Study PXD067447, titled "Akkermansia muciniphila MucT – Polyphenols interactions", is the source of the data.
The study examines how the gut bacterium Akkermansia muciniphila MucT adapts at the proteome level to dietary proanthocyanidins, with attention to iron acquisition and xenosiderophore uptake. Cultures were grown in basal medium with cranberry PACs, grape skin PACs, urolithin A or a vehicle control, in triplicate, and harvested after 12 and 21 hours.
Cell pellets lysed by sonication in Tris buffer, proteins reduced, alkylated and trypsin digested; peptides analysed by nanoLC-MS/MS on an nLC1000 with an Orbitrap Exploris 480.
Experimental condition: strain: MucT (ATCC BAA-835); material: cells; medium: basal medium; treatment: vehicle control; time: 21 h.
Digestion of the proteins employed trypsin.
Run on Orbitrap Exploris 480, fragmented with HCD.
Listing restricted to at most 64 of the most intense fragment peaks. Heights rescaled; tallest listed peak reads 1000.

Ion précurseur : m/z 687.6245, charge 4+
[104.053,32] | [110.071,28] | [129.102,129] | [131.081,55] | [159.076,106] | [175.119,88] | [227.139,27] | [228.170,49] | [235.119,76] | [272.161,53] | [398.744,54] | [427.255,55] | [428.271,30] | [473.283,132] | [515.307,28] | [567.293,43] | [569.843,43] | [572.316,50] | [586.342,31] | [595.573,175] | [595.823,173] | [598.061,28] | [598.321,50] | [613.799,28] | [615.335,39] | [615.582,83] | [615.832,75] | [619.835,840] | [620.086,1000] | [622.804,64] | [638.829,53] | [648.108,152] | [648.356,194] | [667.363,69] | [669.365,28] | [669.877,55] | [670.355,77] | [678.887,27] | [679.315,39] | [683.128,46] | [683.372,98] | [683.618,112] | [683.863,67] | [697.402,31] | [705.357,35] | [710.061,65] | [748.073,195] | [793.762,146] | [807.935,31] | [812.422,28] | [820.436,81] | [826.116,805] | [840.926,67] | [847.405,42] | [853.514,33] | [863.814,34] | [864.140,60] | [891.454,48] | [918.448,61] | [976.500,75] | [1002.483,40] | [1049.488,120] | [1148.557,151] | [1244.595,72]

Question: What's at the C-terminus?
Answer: R (arginine).

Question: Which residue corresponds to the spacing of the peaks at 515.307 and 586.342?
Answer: It works out to 71.035, which fits alanine (A) (residue mass 71.037).

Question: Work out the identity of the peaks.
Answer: {"imm. H": 110.071, "a2": 131.081, "b2": 159.076, "y1": 175.119, "b3": 272.161, "y7++": 398.744, "y8++": 427.255, "y3": 428.271, "y4": 515.307, "y11++": 569.843, "y5": 586.342, "y22++++": 619.835, "y22++++ isotope": 620.086, "y23++++": 648.108, "y23++++ isotope": 648.356, "y18+++": 667.363, "y13++": 669.877, "precursor-H2O++++": 683.128, "precursor-NH3++++": 683.372, "precursor-NH3++++ isotope": 683.618, "precursor-NH3++++ 2nd isotope": 683.863, "y19+++": 710.061, "y20+++": 748.073, "y21+++": 793.762, "y15++": 807.935, "y22+++": 826.116, "b15++": 840.926, "y8": 853.514, "y23+++": 863.814, "b16++": 891.454, "b18++": 976.500}

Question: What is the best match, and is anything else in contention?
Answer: SALPHNKTQRFEAEATLGPLASPRR
Estimated confidence: confident, 99%
Could also be: n/a
Likely co-fragmented peptide: VKVMANMNIAER (2+, m/z 688.36): b2 228.170, y7 847.405, y8 918.448, y9 1049.488, y10 1148.557